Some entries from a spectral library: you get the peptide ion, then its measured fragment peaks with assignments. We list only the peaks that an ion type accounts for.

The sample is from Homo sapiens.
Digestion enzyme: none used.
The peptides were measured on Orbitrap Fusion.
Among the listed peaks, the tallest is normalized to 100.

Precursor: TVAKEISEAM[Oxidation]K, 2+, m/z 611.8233
129.1023: 100 <y(1)-18>,
130.0866: 16 <y(1)-17>,
147.1129: 40 <y(1)>,
173.1288: 93 <a(2)>,
201.1238: 47 <b(2)>,
294.1488: 11 <y(2)>,
301.1870: 11 <y(3)-64>,
529.3002: 16 <b(5)>,
579.8228: 59 <parent-64(2+)>,
581.2626: 16 <y(5)>,
630.3488: 23 <y(6)-64>,
694.3447: 22 <y(6)>,
759.3914: 83 <y(7)-64>,
805.3778: 21 <y(7)-18>,
823.3893: 34 <y(7)>,
887.4878: 60 <y(8)-64>,
951.4897: 19 <y(8)>,
958.5217: 97 <y(9)-64>,
1022.5237: 80 <y(9)>
Reliability: very strong, 99%

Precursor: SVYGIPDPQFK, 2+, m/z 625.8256
120.0807: 2 <immonium F>,
129.1020: 2 <y(1)-18>,
136.0755: 22 <immonium Y>,
159.1127: 28 <a(2)>,
187.1081: 12 <b(2)>,
213.0872: 2 <internal PD>,
221.0925: 7 <internal YG>,
226.1187: 23 <internal PQ>,
294.1811: 10 <y(2)>,
332.1609: 6 <b(3)-18>,
373.1862: 9 <internal PQF>,
379.1978: 1 <a(4)>,
389.1820: 7 <b(4)-18>,
405.2125: 2 <y(3)-17>,
407.1937: 8 <b(4)>,
438.1989: 5 <internal PDPQ>,
501.2830: 3 <y(4)-18>,
519.2933: 100 <y(4)>,
585.2668: 8 <internal PDPQF>,
634.3203: 1 <y(5)>,
731.3733: 66 <y(6)>,
844.4563: 2 <y(7)>,
901.4832: 12 <y(8)>,
1064.5449: 13 <y(9)>
Reliability: very strong, 99%

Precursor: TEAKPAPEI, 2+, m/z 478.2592
102.0548: 19 <immonium E>,
132.1017: 51 <y(1)>,
203.1027: 98 <a(2)>,
231.0976: 60 <b(2)>,
243.1341: 23 <y(2)-18>,
297.1924: 20 <internal AKP>,
302.1354: 14 <b(3)>,
340.1866: 22 <y(3)-18>,
358.1973: 100 <y(3)>,
368.2298: 16 <internal AKPA>,
395.1925: 24 <internal PAPE>,
429.2338: 8 <y(4)>,
526.2864: 49 <y(5)>,
598.3198: 44 <b(6)>,
654.3817: 14 <y(6)>,
725.4203: 31 <y(7)>
Reliability: very strong, 99%

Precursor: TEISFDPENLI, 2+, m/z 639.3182
102.0549: 9 <immonium E>,
120.0810: 13 <immonium F>,
132.1020: 17 <y(1)>,
199.1078: 7 <internal PE-28>,
200.1398: 18 <internal NL-28>,
201.1237: 14 <internal IS>,
203.1028: 48 <a(2)>,
213.0872: 7 <b(2)-18>,
227.1030: 31 <internal PE>,
228.1344: 11 <internal NL>,
231.0978: 100 <b(2)>,
235.1085: 4 <internal SF>,
245.1867: 17 <y(2)>,
263.1033: 5 <internal FD>,
323.1354: 5 <internal PEN-18>,
326.1720: 4 <b(3)-18>,
341.1458: 74 <internal PEN>,
342.1304: 13 <internal DPE>,
344.1818: 21 <b(3)>,
350.1356: 12 <internal SFD>,
413.2040: 14 <b(4)-18>,
431.2163: 14 <b(4)>,
447.1902: 5 <internal SFDP>,
454.2300: 28 <internal PENL>,
456.1744: 18 <internal DPEN>,
463.2189: 27 <internal ISFD>,
560.2737: 5 <b(5)-18>,
568.2957: 19 <y(5)-17>,
585.3257: 12 <y(5)>,
675.2998: 14 <b(6)-18>,
683.3286: 4 <y(6)-17>,
693.3100: 40 <b(6)>,
919.4115: 16 <b(8)>,
1015.4446: 4 <b(9)-18>,
1033.4518: 12 <b(9)>,
1146.5405: 5 <b(10)>
Reliability: very strong, 99%